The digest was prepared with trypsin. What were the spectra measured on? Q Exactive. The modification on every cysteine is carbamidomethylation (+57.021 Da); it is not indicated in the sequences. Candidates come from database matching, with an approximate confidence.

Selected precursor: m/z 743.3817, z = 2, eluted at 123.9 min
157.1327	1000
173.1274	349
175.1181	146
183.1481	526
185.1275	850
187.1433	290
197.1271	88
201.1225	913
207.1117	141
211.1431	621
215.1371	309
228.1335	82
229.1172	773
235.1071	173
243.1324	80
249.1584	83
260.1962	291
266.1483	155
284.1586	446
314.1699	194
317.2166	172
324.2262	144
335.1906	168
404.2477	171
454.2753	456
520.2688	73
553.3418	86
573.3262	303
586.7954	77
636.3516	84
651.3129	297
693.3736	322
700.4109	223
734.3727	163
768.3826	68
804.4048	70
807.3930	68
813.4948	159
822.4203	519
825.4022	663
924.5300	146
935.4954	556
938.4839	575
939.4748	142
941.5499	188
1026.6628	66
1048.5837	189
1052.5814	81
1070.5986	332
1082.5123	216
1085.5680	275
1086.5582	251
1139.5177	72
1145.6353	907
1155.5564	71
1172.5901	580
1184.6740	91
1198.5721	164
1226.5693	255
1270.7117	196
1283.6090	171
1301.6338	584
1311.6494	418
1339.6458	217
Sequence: ALESFLGNVEGSLK and a sodium ion in place of a proton (+21.982 Da), position not fixed by the fragments
Confidence in the match: 0.90
Next best: none
Observed mass: 1484.749 Da
Peaks accounted for: 260.1962 -> y(2), 404.2477 -> y(4), 768.3826 -> y(7), 825.4022 -> y(8), 938.4839 -> y(9), 1085.5680 -> y(10), 1172.5901 -> y(11), 586.7954 -> y(11)^2+, 1301.6338 -> y(12), 651.3129 -> y(12)^2+, 185.1275 -> b(2), 314.1699 -> b(3), 1082.5123 -> b(10), 1139.5177 -> b(11), 1226.5693 -> b(12), 1339.6458 -> b(13), 807.3930 -> y(8)-18, 1155.5564 -> y(11)-17, 1283.6090 -> y(12)-18, 157.1327 -> a(2), 1198.5721 -> a(12), 1311.6494 -> a(13), 734.3727 -> prec-18^2+